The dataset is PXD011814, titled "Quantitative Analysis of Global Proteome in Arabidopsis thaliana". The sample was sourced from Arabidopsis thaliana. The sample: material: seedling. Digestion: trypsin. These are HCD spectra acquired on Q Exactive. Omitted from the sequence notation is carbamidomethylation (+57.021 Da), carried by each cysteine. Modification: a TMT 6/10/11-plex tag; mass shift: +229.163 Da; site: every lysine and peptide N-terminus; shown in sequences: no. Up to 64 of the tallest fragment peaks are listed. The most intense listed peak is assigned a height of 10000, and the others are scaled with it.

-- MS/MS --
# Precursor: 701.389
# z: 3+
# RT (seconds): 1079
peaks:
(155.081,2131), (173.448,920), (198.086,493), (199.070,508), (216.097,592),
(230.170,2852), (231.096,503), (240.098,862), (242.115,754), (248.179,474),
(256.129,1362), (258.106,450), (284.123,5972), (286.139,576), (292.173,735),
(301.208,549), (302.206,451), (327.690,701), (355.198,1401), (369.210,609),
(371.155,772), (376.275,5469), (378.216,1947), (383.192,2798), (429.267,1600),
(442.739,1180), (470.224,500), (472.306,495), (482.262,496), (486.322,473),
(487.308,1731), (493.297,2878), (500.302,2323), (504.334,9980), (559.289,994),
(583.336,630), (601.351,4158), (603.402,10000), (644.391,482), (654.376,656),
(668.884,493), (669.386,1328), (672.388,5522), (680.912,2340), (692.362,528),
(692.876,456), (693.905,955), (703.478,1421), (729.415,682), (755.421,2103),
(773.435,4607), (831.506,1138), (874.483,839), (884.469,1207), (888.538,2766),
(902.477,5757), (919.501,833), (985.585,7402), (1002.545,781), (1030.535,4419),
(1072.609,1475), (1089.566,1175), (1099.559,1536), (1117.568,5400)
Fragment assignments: 155.081 (PG internal); 198.086 (QS-H2O internal); 216.097 (QS internal); 230.170 (intact tag); 231.096 (TE internal); 240.098 (EQ-H2O internal); 242.115 (SPG internal); 258.106 (EQ internal); 284.123 (PGE internal); 286.139 (GEV internal); 301.208 (b1); 302.206 (y3++); 371.155 (SPGE internal); 376.275 (y1); 383.192 (PGEV internal); 429.267 (b2); 472.306 (a3); 482.262 (PGEVV internal); 486.322 (y2-H2O); 487.308 (y2-NH3); 493.297 (y7++); 500.302 (b3); 504.334 (y2); 583.336 (b4-H2O); 601.351 (b4); 603.402 (y3); 644.391 (a5); 654.376 (b5-H2O); 672.388 (b5); 755.421 (b6-H2O); 773.435 (b6); 831.506 (y5); 874.483 (a7); 884.469 (b7-H2O); 888.538 (y6); 902.477 (b7); 985.585 (y7); 1002.545 (a8); 1030.535 (b8); 1089.566 (a9); 1099.559 (b9-H2O); 1117.568 (b9)
Possible peptides:
  AQATATEQSPGEVVQK	99%
Mods: only the fixed ones
Elemental formula: C84[13C]8H154N22[15N]2O31
Calculated monoisotopic mass: 2101.1421 Da
Backbone bonds with an ion: 14 of 15
Precursor neutral mass: 2101.145 Da